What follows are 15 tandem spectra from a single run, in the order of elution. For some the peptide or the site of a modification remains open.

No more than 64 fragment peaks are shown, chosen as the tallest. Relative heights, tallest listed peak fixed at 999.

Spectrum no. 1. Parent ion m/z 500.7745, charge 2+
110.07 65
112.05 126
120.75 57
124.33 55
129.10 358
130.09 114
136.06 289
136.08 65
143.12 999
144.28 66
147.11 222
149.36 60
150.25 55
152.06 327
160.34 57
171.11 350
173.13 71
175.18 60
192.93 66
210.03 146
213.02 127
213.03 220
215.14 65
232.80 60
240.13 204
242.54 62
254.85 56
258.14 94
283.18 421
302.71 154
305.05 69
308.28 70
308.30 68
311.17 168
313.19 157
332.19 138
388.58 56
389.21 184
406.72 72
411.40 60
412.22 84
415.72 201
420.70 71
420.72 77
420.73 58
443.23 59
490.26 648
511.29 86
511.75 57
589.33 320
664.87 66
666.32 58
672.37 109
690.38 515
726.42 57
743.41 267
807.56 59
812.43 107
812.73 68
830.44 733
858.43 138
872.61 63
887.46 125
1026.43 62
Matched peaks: a2 at 143.12; y9 at 830.44; y5 at 490.26; y1-18 at 129.10; b2 at 171.11; y6 at 589.33; y8 at 743.41; y1 at 147.11; b3-18 at 240.13; y9^2 at 415.72; y4 at 389.21; b4-18 at 311.17; y3 at 332.19; y1-17 at 130.09; y7 at 672.37; y9-18 at 812.43; b3 at 258.14; b6 at 511.29; b5 at 412.22; y9-18^2 at 406.72
Potential peptides:
* GLSAT(-18.01)VTGGQK (0.45)
* GLS(-18.01)ATVTGGQK (0.35)
Positional isomers that this scan does not fully resolve.

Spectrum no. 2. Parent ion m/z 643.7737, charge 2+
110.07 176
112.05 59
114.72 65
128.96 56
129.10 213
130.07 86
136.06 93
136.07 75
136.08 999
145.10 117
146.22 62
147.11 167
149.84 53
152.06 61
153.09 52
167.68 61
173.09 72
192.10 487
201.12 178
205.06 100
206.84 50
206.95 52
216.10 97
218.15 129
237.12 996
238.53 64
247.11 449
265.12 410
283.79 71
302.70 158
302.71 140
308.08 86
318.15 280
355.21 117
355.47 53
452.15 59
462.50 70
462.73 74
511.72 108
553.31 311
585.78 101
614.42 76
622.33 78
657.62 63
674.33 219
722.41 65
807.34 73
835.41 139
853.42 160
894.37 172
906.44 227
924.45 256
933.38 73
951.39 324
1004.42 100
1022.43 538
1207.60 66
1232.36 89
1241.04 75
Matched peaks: immonium Y at 136.08; a2 at 237.12; y10 at 1022.43; b2-18 at 247.11; b2 at 265.12; y9 at 951.39; y5 at 553.31; b3-18 at 318.15; y10-98 at 924.45; y1-18 at 129.10; y2-17 at 201.12; immonium H at 110.07; y8 at 894.37; y1 at 147.11; y9-98 at 853.42; y2 at 218.15; y3 at 355.21; int(TA-28) at 145.10; y10^2 at 511.72; y10-18 at 1004.42; int(AGS) at 216.10; y6-98 at 622.33; y10-98^2 at 462.73; y7 at 807.34; y9-18 at 933.38; int(TA) at 173.09
Potential peptides:
* YTAGSSS(+79.97)PTHAK (0.90)
* YTAGSS(+79.97)SPTHAK (0.05)
Positional isomers that this scan does not fully resolve.
PTMs: phosphorylation on S7; Organism: Homo sapiens

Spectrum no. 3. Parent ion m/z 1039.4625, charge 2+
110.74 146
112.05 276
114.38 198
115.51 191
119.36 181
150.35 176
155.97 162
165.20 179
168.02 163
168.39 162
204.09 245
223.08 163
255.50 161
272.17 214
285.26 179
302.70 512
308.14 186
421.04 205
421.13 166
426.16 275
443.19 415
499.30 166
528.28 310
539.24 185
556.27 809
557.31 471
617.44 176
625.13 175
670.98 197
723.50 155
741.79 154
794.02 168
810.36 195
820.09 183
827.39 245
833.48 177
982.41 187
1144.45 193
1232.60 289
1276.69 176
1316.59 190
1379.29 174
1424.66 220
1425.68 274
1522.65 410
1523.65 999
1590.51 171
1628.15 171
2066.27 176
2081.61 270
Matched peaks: b6 at 556.27; y5 at 557.31; b5 at 443.19; y16 at 1522.65; a6 at 528.28; b5-17 at 426.16; b9 at 827.39; y2 at 272.17; b9-17 at 810.36; y10 at 982.41; b6-17 at 539.24
Potential peptides:
* PSSGNIPSSPTASGGGS(+79.97)PTSPR (0.75)
* PSSGNIPSSPTAS(+79.97)GGGSPTSPR (0.10)
Positional isomers that this scan does not fully resolve.
Organism: Homo sapiens

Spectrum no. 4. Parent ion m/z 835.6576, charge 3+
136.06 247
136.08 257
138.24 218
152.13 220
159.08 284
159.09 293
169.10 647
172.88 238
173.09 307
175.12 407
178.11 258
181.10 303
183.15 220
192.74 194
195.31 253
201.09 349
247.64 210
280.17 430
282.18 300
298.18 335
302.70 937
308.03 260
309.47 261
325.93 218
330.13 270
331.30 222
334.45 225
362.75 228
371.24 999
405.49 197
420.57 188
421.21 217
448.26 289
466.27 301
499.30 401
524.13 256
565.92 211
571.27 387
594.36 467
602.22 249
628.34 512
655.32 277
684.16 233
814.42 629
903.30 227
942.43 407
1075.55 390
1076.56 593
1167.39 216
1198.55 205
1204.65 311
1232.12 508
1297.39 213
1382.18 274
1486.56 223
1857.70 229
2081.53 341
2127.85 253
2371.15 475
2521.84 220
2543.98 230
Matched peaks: y3 at 371.24; y6 at 814.42; y5 at 628.34; y1 at 175.12; y4 at 499.30; immonium W at 159.09; b2 at 159.08; b6-18 at 602.22; y10-98 at 1198.55
Potential peptides:
* SADC(+57.02)SVQTDDEDS(+79.97)AEWEQPVR at M+1 (0.80)
* SADC(+57.02)S(+79.97)VQTDDEDSAEWEQPVR at M+1 (0.05)
Positional isomers that this scan does not fully resolve.
Organism: Homo sapiens

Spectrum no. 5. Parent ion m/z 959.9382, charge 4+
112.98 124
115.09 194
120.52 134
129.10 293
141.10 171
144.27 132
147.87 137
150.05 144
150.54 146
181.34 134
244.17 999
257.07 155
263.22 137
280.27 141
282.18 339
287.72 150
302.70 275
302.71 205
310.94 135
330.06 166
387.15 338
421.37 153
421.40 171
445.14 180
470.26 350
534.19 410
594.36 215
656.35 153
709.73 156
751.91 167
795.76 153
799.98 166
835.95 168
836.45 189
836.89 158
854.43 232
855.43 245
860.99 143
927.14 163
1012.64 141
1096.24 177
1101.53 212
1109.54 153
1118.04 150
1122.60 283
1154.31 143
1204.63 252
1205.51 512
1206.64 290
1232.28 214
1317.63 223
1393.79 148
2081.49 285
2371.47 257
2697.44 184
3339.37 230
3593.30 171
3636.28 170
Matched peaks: b5 at 534.19; b4 at 387.15; y11 at 1122.60; y31^3 at 1101.53; a2 at 115.09; y6 at 656.35; y22^2 at 1118.04
Potential peptides:
* AAEDM(+15.99)PEAEQDLERPPTPAGGRPDS(+79.97)PGLQAPAGQQR at M+1 (0.40)
* AAEDM(+15.99)PEAEQDLERPPT(+79.97)PAGGRPDSPGLQAPAGQQR at M+1 (0.20)
Positional isomers that this scan does not fully resolve.

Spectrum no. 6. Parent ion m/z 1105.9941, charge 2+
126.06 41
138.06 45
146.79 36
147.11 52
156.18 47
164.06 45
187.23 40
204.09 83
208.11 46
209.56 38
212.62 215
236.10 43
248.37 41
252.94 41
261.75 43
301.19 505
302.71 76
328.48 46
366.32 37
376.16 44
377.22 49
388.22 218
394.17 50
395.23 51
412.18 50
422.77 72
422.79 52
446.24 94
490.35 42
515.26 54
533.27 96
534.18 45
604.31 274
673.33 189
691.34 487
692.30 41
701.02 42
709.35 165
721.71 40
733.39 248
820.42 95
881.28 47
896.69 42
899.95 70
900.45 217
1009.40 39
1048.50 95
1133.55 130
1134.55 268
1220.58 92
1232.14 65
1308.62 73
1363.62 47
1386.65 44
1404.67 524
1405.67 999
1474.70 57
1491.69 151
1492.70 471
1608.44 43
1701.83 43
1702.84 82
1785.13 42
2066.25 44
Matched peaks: y14 at 1404.67; y3 at 301.19; y7 at 733.39; y4 at 388.22; b8-98 at 709.35; y15 at 1491.69; y11 at 1133.55; y8 at 820.42; y12 at 1220.58; y17 M+1 at 1702.84; y18^2 at 899.95; y1 at 147.11; int(PPLS) at 395.23; b5-98 at 412.18; y14-18 at 1386.65; y17 at 1701.83
Potential peptides:
* ASSS(+79.97)PPLSPSSPSESPTFSPGK (0.80)
* ASS(+79.97)SPPLSPSSPSESPTFSPGK (0.15)
* AS(+79.97)SSPPLSPSSPSESPTFSPGK (0.05)
Positional isomers that this scan does not fully resolve.
Organism: Homo sapiens

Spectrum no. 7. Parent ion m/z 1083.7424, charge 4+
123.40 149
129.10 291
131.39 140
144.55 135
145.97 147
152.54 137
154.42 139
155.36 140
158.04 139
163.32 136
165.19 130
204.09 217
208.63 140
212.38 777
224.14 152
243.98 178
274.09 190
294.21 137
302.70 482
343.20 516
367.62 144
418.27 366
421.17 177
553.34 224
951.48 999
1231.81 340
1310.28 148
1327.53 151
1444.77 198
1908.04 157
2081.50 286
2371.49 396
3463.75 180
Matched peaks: b9 at 951.48; b3 at 343.20; y4 at 418.27; y1-18 at 129.10; b5 at 553.34; y14 at 1444.77
Potential peptides:
* KDVPLGPEDPKEEDGSFDYS(+79.97)DEDNKPLQGSQTSLDGTIK at M+1 (0.20)
* KDVPLGPEDPKEEDGS(+79.97)FDYSDEDNKPLQGSQTSLDGTIK at M+1 (0.15)
* KDVPLGPEDPKEEDGSFDY(+79.97)SDEDNKPLQGSQTSLDGTIK at M+1 (0.10)
* KDVPLGPEDPKEEDGSFDYSDEDNKPLQGSQTS(+79.97)LDGTIK at M+1 (0.05)
Positional isomers that this scan does not fully resolve.

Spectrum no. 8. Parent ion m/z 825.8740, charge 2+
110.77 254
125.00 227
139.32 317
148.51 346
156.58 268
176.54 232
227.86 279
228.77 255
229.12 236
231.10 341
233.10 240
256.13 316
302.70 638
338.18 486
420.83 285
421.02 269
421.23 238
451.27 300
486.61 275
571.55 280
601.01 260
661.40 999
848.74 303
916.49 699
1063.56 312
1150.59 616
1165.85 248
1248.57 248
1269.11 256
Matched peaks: y5 at 661.40; y8-98 at 916.49; y10-98 at 1150.59; y2 at 338.18; b3-18 at 256.13; y9-98 at 1063.56; y3 at 451.27; y10 at 1248.57
Potential peptides:
* TATESFAS(+79.97)DPILYR (0.85)
PTMs: phosphorylation on S8; Organism: Homo sapiens

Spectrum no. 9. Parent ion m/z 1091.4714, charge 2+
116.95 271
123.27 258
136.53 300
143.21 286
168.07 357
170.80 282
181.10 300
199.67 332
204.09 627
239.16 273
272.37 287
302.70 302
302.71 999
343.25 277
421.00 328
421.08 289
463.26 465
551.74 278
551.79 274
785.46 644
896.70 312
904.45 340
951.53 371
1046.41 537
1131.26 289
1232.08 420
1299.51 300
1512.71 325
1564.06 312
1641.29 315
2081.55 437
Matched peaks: y7 at 785.46; b8 at 1046.41; y4 at 463.26; y9-98 at 951.53; b11-98 at 1299.51
Potential peptides:
* DKDDQEWESPS(+79.97)PPKPTVF (0.55)

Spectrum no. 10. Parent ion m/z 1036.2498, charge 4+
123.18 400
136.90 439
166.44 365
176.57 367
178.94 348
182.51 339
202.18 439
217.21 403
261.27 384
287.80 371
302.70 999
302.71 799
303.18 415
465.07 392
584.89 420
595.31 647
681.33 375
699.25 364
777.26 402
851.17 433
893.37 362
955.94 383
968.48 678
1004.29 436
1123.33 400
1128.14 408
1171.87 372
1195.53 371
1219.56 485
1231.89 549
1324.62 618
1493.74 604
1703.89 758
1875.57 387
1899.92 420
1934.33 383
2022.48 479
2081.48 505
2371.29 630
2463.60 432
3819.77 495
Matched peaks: b18 at 1703.89; y9 at 968.48; b6 at 595.31; y24^2 at 1324.62; b16 at 1493.74; y22^2 at 1219.56; y2 at 303.18
Potential peptides:
* LEAPPSPSLGSGLGTEPLPPQPTEPSS(+79.97)PERSPPSPATDQR at M+1 (0.20)
* LEAPPSPSLGSGLGTEPLPPQPT(+79.97)EPSSPERSPPSPATDQR at M+1 (0.20)
* LEAPPSPSLGSGLGTEPLPPQPTEPS(+79.97)SPERSPPSPATDQR at M+1 (0.10)
* LEAPPSPSLGSGLGTEPLPPQPTEPSSPERS(+79.97)PPSPATDQR at M+1 (0.10)
Positional isomers that this scan does not fully resolve.

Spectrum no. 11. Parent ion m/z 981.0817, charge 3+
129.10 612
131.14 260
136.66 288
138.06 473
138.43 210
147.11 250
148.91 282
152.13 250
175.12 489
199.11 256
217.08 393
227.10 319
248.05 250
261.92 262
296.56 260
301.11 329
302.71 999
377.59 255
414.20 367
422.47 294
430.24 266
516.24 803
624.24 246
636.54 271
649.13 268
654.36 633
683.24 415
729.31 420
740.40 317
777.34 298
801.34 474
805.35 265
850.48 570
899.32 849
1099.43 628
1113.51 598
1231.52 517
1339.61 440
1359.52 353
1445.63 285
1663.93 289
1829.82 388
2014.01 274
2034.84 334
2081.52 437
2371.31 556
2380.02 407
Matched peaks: y7 at 899.32; y4 at 516.24; y9 at 1099.43; b9 at 1113.51; y1 at 175.12; b11 at 1339.61; int(PELEME) at 729.31; y5 at 683.24; y11 at 1359.52; b6 at 740.40
Potential peptides:
* KTSLYFDEEPELEMESLTDS(+79.97)PEDR at M+1 (0.90)
PTMs: phosphorylation on S20; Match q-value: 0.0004; Organism: Homo sapiens

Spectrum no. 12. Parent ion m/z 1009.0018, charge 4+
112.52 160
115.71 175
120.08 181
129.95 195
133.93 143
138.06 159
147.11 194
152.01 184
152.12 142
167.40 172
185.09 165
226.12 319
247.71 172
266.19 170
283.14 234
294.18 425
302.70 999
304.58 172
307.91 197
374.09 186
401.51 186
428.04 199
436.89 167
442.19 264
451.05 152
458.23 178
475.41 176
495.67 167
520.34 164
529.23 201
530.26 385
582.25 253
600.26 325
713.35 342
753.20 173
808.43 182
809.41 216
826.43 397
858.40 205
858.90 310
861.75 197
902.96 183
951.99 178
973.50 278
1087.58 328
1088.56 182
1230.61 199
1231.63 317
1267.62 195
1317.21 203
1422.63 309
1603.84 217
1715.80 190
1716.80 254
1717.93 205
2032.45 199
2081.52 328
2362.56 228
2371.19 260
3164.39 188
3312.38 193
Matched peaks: int(PPV) at 294.18; b8 at 826.43; y4 at 530.26; b7 at 713.35; b6 at 600.26; y15^2 M+1 at 858.90; y12 at 1422.63; b9 at 973.50; b4 at 442.19; y15 M+1 at 1716.80; b6-18 at 582.25; int(GPQ) at 283.14; b15 at 1603.84; b8-17 at 809.41; y15^2 at 858.40; b5 at 529.23; y15 at 1715.80; b8-18 at 808.43; immonium F at 120.08; b18-18^2 at 951.99; b2 at 185.09
Potential peptides:
* SPQESALLFIPVHSPSTEGPQLPPVPAATQEKS(+79.97)PEER at M+2 (0.80)
* SPQESALLFIPVHSPSTEGPQLPPVPAAT(+79.97)QEKSPEER at M+2 (0.10)
Positional isomers that this scan does not fully resolve.
Organism: Homo sapiens

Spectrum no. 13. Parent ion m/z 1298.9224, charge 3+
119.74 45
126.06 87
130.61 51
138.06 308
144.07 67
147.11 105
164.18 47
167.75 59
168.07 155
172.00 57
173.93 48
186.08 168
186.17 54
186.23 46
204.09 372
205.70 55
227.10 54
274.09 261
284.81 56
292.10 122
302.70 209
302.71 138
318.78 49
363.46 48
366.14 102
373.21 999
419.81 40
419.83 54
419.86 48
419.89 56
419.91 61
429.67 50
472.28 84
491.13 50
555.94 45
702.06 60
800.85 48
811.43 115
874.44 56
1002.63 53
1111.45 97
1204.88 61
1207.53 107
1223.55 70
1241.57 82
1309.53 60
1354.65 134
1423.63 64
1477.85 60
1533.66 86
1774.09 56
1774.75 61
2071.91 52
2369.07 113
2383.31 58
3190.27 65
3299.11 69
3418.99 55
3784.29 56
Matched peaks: y3 at 373.21; b12 at 1354.65; y7 at 811.43; y10 at 1207.53; y1 at 147.11; b10-17 at 1111.45; y13-17 at 1533.66; y4 at 472.28; b11 at 1241.57; b11-18 at 1223.55
Potential peptides:
* QQGLEDAEQELLSDDASSVSQIQSQTQS(+79.97)PQNVPEK at M+1 (0.55)

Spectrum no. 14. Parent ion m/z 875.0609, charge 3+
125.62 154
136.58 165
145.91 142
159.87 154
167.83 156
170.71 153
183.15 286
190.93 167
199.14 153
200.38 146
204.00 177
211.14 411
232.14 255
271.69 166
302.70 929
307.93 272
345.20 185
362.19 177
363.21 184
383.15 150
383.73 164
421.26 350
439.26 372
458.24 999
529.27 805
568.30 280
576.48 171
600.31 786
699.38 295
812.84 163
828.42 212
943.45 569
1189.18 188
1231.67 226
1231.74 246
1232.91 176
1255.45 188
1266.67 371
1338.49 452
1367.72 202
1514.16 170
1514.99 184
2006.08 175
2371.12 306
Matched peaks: y4 at 458.24; y5 at 529.27; y6 at 600.31; y9 at 943.45; b12-18 at 1338.49; int(PL) at 211.14; int(PLLD) at 439.26; y12 at 1266.67; y7 at 699.38; int(PL-28) at 183.15; int(PLLDE) at 568.30; y2 at 232.14; y8 at 828.42; y13 at 1367.72; b11 at 1255.45
Potential peptides:
* T(+79.97)GLC(+57.02)SPEDN(+0.98)SLTPLLDEVAAPEGR at M+1 (0.80)
* TGLC(+57.02)S(+79.97)PEDNSLTPLLDEVAAPEGR at M+2 (0.05)
Organism: Homo sapiens

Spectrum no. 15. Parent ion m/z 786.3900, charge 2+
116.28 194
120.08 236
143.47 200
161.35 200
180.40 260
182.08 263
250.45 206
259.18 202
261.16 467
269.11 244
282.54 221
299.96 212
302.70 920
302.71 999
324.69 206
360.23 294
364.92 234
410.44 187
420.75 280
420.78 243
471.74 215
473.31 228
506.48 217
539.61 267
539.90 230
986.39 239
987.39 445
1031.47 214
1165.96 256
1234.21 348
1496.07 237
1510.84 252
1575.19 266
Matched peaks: b2 at 261.16; b3 at 360.23; y1 at 182.08; y2 at 269.11; y8 at 986.39; immonium F at 120.08; b4 at 473.31
Potential peptides:
* LFVLLPEQS(+79.97)PVSY (0.99)
PTMs: phosphorylation on S9; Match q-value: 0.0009; Organism: Homo sapiens

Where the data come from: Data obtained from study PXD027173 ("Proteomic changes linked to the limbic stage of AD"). Sample species: Homo sapiens. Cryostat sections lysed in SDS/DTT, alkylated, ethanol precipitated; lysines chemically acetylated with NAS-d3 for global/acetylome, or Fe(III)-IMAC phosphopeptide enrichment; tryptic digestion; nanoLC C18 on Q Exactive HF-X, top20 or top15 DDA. Sample conditions: material: brain tissue, CA1 field of hippocampus; clinical group: Alzheimer's disease (Braak stage III-IV); extract: Fe(III)-IMAC phosphopeptide enrichment. For digestion, trypsin was used. Fragmentation used: HCD.